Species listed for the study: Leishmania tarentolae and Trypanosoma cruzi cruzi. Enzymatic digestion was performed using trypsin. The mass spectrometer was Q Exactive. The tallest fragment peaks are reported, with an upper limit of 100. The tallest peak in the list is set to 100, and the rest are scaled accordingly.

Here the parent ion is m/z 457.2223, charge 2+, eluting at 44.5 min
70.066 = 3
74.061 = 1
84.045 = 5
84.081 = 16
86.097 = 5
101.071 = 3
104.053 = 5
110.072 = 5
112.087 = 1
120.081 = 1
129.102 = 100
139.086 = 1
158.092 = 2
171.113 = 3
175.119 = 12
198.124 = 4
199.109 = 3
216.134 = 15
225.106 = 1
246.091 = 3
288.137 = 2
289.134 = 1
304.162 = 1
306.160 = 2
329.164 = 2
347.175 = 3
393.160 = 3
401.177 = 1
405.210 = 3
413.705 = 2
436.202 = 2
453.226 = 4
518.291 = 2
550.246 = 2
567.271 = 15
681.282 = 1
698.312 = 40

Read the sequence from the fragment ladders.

Precursor m/z = 457.2223, charge = 2+, neutral mass = 912.430 Da.

y-ion series, C-terminus onward, starting at 19.018 (water plus a proton):
y1 175.119: +156.101 = R
y2 306.160: +131.041 = M
y3 453.226: +147.066 = F
y4 567.271: +114.045 = N
y5 698.312: +131.041 = M
Delta mass, final y ion to intact peptide (MH+): 215.13 = possibly K + S

From a start of one proton (1.007), the b ions read from the N-terminal end:
b2 216.134: +215.127 = possibly K + S
b3 347.175: +131.041 = M

Sequence with mass gaps: [215.127 Da]MNFMR.

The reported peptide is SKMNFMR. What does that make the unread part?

SK weighs 215.127, for the gap of 215.127.
Calculated mass 912.431 Da; observed 912.430 Da.

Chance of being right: 99%
Annotation: 175.119: y1, 306.160: y2, 453.226: y3, 567.271: y4, 698.312: y5, 413.705: y6^2, 216.134: b2, 347.175: b3, 158.092: y1-17, 289.134: y2-17, 436.202: y3-17, 550.246: y4-17, 681.282: y5-17, 198.124: b2-18, 199.109: b2-17, 329.164: b3-18, 246.091: internal-MN, 393.160: internal-MNF, 84.081: Imm-K-17, 104.053: Imm-M, 112.087: Imm-R-17, 120.081: Imm-F